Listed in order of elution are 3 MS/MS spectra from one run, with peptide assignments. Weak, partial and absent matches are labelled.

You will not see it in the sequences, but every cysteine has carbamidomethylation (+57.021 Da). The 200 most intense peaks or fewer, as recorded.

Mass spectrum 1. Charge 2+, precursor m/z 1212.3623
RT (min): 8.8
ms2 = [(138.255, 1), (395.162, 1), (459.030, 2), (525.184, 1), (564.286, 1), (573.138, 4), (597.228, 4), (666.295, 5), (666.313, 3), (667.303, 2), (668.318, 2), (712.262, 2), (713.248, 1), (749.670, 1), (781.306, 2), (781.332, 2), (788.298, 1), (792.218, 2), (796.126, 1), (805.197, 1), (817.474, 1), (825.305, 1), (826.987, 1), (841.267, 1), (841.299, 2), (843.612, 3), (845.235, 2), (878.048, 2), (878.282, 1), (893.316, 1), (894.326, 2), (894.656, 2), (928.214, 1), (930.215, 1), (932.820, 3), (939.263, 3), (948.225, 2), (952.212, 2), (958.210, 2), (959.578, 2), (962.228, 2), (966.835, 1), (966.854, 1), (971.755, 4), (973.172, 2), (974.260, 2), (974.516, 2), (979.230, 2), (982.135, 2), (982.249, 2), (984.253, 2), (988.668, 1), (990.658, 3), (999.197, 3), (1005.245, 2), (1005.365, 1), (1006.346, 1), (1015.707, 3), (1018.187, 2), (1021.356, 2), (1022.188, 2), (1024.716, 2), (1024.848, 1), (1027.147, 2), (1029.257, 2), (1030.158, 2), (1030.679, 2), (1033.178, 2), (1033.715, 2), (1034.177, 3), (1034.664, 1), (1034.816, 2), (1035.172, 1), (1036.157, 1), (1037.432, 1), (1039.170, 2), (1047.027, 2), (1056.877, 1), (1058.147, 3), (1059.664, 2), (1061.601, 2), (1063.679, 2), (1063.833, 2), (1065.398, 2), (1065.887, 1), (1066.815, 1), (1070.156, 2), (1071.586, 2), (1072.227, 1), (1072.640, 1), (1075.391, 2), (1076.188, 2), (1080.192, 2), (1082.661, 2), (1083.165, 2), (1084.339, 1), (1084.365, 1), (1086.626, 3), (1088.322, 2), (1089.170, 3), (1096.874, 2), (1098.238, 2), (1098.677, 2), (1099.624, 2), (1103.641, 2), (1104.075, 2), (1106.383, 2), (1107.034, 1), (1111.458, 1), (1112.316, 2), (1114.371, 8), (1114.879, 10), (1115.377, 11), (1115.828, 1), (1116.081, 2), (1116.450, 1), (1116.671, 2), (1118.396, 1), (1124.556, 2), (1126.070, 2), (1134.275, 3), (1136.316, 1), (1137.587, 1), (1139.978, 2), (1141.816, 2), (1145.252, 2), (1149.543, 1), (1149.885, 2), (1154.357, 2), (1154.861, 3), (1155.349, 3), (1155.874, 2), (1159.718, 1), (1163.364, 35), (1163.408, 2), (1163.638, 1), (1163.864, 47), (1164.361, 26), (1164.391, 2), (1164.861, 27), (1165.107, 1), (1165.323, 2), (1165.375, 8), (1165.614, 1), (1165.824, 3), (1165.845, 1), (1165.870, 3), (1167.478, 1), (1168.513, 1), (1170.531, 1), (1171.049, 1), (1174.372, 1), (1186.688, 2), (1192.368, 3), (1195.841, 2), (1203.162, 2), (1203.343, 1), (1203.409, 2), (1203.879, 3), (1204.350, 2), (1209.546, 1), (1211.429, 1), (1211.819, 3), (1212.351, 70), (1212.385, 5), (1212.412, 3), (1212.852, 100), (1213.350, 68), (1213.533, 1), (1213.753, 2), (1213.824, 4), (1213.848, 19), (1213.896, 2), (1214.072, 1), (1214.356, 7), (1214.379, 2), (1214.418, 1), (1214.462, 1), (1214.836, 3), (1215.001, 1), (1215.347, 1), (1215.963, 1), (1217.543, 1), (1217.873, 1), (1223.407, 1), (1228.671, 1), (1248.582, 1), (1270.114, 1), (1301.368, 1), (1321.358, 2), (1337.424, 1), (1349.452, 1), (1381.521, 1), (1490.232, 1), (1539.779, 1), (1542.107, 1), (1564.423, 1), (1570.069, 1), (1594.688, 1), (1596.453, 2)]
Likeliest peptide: AEGHSDDES(ph)DS(ph)EGS(ph)DSESTSR
ID confidence: more likely than not
Measured neutral mass: 2422.710 Da
Ion assignments: 666.313 y6, 781.332 y7, 1005.365 y9, 792.218 y13^2, 971.755 y16^2, 1112.316 y19^2, 395.162 b4, 597.228 b6, 712.262 b7, 841.299 b8, 1203.409 y11-H3PO4, 1034.816 y18-H3PO4^2, 1192.368 b11-H3PO4, 1163.364 precursor-H3PO4^2, 1203.343 precursor-H2O^2, 1163.864 precursor-H3PO4^2+i, 1164.361 precursor-H3PO4^2+2i, 1164.861 precursor-H3PO4^2+3i

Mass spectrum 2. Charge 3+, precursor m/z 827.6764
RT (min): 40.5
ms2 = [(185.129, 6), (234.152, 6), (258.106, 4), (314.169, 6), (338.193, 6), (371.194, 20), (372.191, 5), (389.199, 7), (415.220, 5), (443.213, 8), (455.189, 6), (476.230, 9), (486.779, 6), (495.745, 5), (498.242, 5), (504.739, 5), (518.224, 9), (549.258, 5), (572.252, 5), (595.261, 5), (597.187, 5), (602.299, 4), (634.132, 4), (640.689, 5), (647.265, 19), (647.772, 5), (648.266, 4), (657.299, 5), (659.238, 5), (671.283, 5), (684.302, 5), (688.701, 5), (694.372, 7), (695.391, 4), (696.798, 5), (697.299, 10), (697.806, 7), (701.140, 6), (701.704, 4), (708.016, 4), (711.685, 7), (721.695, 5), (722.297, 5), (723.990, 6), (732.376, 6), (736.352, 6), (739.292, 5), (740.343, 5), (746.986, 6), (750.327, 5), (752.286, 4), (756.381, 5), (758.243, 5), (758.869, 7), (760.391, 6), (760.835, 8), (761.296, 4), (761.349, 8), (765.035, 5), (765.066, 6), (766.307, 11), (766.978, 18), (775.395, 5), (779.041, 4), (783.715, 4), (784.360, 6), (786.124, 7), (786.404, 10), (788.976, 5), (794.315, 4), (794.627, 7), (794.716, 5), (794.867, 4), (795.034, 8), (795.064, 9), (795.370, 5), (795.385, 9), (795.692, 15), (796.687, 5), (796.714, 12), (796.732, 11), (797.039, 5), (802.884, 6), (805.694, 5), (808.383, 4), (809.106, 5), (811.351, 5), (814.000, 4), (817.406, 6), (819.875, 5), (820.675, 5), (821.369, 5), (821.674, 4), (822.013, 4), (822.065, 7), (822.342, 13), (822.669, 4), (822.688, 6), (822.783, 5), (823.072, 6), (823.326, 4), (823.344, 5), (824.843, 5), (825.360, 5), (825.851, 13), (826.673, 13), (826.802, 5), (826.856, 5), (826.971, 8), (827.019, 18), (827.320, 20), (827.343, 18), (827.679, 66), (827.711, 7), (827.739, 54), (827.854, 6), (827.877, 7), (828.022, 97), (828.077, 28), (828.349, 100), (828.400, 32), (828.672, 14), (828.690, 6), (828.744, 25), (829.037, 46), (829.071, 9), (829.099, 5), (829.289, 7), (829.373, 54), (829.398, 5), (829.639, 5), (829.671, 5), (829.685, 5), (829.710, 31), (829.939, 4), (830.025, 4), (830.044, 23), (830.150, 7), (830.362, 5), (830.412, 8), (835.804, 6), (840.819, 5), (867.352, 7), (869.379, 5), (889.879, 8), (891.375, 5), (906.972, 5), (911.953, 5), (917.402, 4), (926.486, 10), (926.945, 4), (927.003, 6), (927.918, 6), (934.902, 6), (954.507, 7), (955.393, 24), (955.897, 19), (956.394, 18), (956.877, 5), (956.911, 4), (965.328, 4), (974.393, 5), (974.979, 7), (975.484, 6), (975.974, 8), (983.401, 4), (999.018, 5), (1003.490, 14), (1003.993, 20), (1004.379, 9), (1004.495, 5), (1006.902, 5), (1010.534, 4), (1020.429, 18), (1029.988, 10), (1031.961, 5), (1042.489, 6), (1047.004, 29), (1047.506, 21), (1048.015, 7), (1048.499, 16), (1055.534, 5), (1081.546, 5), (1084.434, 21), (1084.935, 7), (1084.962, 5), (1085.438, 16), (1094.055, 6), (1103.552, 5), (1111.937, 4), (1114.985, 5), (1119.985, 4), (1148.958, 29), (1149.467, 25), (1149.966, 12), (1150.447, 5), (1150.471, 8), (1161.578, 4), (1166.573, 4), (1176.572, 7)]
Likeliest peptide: ALEEEEMEQVGQAEHLEEEHD
ID confidence: less likely
Measured neutral mass: 2480.007 Da
Ion assignments: 647.265 y11^2, 696.798 y12^2, 760.835 y13^2, 825.360 y14^2, 955.393 y16^2, 1084.434 y18^2, 1148.958 y19^2, 766.307 y19^3, 185.129 b2, 314.169 b3, 443.213 b4, 572.252 b5, 415.220 a4, 827.679 precursor^3, 647.772 y11^2+i, 955.897 y16^2+i, 956.394 y16^2+2i, 1084.935 y18^2+i, 1085.438 y18^2+2i, 1149.467 y19^2+i, 1149.966 y19^2+2i, 1150.471 y19^2+3i

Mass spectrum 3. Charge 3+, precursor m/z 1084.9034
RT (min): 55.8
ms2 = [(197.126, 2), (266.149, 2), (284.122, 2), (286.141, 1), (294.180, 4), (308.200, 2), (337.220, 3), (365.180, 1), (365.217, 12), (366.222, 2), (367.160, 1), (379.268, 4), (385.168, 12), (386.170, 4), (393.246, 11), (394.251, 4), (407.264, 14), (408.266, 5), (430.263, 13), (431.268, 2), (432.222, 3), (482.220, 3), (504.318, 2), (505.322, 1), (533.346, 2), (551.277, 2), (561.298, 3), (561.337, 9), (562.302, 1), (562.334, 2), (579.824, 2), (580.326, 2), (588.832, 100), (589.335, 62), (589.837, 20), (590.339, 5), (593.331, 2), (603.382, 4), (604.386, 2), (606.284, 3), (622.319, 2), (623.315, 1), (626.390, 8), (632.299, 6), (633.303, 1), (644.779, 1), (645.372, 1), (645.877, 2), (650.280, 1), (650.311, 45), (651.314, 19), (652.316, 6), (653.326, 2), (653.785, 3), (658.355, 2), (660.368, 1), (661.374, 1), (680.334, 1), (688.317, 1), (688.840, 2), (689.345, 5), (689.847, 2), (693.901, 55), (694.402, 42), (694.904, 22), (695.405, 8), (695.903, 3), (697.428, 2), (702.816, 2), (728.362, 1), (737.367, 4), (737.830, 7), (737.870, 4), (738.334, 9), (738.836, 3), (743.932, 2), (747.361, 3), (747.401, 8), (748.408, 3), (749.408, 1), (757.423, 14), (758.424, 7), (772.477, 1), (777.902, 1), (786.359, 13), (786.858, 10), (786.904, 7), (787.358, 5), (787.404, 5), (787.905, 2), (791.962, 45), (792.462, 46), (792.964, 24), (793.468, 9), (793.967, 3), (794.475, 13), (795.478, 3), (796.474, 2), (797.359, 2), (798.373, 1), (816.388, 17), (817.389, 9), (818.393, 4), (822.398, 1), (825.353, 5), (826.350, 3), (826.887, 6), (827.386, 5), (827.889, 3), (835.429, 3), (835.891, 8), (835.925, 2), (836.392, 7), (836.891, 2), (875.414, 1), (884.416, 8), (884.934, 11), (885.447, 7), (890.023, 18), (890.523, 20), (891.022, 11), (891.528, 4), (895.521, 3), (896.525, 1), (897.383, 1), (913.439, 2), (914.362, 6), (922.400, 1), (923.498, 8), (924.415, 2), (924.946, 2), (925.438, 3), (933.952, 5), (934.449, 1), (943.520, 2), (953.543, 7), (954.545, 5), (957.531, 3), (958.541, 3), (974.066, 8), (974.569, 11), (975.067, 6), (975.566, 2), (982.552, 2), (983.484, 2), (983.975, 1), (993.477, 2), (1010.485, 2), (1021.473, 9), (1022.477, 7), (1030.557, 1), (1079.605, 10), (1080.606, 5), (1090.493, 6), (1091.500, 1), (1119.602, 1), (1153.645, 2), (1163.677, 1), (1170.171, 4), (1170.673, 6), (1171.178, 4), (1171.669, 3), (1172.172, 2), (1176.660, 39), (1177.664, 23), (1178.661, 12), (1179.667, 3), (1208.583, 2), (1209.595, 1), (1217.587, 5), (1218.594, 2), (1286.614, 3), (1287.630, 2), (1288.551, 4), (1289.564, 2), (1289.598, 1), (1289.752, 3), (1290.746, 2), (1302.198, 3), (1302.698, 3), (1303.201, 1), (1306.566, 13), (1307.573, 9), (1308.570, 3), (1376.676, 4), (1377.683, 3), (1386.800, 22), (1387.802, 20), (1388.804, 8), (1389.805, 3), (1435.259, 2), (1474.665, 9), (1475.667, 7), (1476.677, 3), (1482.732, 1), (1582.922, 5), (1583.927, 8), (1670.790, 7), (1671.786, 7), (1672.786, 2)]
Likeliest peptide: PADTPPAPS(ph)PPPTPAPVPVPLPPSTPAPVPVSK
ID confidence: almost certain
Modifications: phosphorylation on S9
Error: +0.0 ppm
Explained intensity: 76%
Taxon: Homo sapiens
Measured neutral mass: 3251.688 Da
Ion assignments: 430.263 y4, 626.390 y6, 697.428 y7, 794.475 y8, 895.521 y9, 982.552 y10, 1079.605 y11, 1176.660 y12, 588.832 y12^2, 1289.752 y13, 645.372 y13^2, 1386.800 y14, 693.901 y14^2, 1582.922 y16, 791.962 y16^2, 890.023 y18^2, 974.066 y20^2, 1170.171 y24^2, 1302.198 y26^2, 284.122 b3, 385.168 b4, 482.220 b5, 650.311 b7, 747.361 b8, 914.362 b9, 1306.566 b13, 1474.665 b15, 1670.790 b17, 579.824 y12-H2O^2, 367.160 b4-H2O, 632.299 b7-H2O, 816.388 b9-H3PO4, 913.439 b10-H3PO4, 1010.485 b11-H3PO4, 1208.583 b13-H3PO4, 1288.551 b13-H2O, 1376.676 b15-H3PO4, 622.319 a7, 197.126 internal-PV, 266.149 internal-PPA, 294.180 internal-PVP, 365.217 internal-PAPV, 393.246 internal-PVPV, 407.264 internal-PVPL, 504.318 internal-PVPLP, 551.277 internal-PPSTPA, 561.298 internal-PPPTPA, 561.337 internal-PAPVPV, 593.331 internal-PLPPST, 603.382 internal-PVPVPL, 366.222 internal-PAPV+i, 386.170 b4+i, 394.251 internal-PVPV+i, 408.266 internal-PVPL+i, 431.268 y4+i, 505.322 internal-PVPLP+i, 562.302 internal-PPPTPA+i, 580.326 y12-H2O^2+i, 589.335 y12^2+i, 589.837 y12^2+2i, 590.339 y12^2+3i, 604.386 internal-PVPVPL+i, 633.303 b7-H2O+i, 645.877 y13^2+i, 651.314 b7+i, 652.316 b7+2i, 694.402 y14^2+i, 694.904 y14^2+2i, 695.405 y14^2+3i, 792.462 y16^2+i, 792.964 y16^2+2i, 793.468 y16^2+3i, 795.478 y8+i, 817.389 b9-H3PO4+i, 818.393 b9-H3PO4+2i, 890.523 y18^2+i, 891.022 y18^2+2i, 891.528 y18^2+3i, 896.525 y9+i, 974.569 y20^2+i, 975.067 y20^2+2i, 975.566 y20^2+3i, 1080.606 y11+i, 1170.673 y24^2+i, 1171.178 y24^2+2i, 1171.669 y24^2+3i, 1177.664 y12+i, 1178.661 y12+2i, 1179.667 y12+3i, 1209.595 b13-H3PO4+i, 1289.564 b13-H2O+i, 1290.746 y13+i, 1302.698 y26^2+i, 1303.201 y26^2+2i, 1307.573 b13+i, 1308.570 b13+2i, 1377.683 b15-H3PO4+i, 1387.802 y14+i, 1388.804 y14+2i, 1389.805 y14+3i, 1475.667 b15+i, 1476.677 b15+2i, 1583.927 y16+i, 1671.786 b17+i, 1672.786 b17+2i

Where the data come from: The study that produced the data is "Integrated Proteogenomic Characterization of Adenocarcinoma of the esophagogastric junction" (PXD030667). Organism(s): Homo sapiens. Enzymatic digestion was performed using trypsin. Tandem mass spectra were obtained on autoflex.